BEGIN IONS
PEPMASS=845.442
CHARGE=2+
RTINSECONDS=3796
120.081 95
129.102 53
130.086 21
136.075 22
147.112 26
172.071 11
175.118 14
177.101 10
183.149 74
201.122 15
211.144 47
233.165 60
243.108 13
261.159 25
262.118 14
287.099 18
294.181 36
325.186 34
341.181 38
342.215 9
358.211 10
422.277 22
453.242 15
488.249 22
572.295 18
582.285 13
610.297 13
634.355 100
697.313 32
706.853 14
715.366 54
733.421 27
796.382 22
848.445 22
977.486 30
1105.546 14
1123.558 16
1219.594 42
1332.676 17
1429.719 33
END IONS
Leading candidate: LFPLNQEDVPDKFK
Confidence: 0.99
Elemental formula: C79H120N18O23
Matched intensity: 86%
Bonds covered: 11 of 13
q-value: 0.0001
Species: Mus musculus
Measured neutral mass: 1688.869 Da
Residues whose order the peaks leave open: L1-F2, P10-D11
Identified fragments: 120.081 (F immonium), 129.102 (y1-H2O), 130.086 (y1-NH3), 147.112 (y1), 183.149 (int(PL-CO)), 211.144 (int(PL)), 233.165 (a2), 243.108 (int(NQ)), 261.159 (b2), 294.181 (y2), 325.186 (int(PLN)), 341.181 (int(PDK)), 358.211 (b3), 422.277 (y3), 453.242 (int(PLNQ)), 488.249 (int(PDKF)), 582.285 (int(PLNQE)), 610.297 (y10²⁺), 634.355 (y5), 697.313 (int(PLNQED)), 706.853 (y12-NH3²⁺), 715.366 (y12²⁺), 733.421 (y6), 848.445 (y7), 977.486 (y8), 1105.546 (y9), 1219.594 (y10), 1332.676 (y11), 1429.719 (y12)

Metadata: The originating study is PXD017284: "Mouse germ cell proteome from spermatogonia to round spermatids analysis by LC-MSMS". The origin of the sample is Mus musculus. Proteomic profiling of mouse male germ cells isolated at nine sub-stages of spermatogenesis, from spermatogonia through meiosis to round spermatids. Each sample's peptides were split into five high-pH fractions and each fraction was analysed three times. Peptides were produced with trypsin as the protease. Instrument: Q Exactive HF; fragmentation: HCD.